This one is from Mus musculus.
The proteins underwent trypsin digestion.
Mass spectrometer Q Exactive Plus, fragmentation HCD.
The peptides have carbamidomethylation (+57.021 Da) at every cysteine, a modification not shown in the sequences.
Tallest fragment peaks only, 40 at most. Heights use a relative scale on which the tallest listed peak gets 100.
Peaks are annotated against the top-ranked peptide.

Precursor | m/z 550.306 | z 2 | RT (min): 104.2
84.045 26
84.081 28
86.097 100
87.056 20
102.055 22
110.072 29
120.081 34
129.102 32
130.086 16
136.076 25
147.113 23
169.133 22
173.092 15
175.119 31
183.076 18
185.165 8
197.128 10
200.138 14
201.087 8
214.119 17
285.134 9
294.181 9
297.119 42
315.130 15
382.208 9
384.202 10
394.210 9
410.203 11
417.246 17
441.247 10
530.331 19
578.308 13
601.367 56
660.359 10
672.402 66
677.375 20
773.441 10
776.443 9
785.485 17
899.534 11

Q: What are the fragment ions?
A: immonium E-H2O 84.045 | immonium L/I 86.097 | immonium N 87.056 | a1 102.055 | a2 173.092 | y1 175.119 | b2-H2O 183.076 | b2 201.087 | b3-H2O 297.119 | b3 315.130 | b4-H2O 410.203 | y3 417.246 | y4 530.331 | y5 601.367 | y6 672.402 | y7 785.485 | y8 899.534

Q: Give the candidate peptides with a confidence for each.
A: EANLAAIIER (very likely, 90%)

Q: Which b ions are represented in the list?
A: b2 and b3.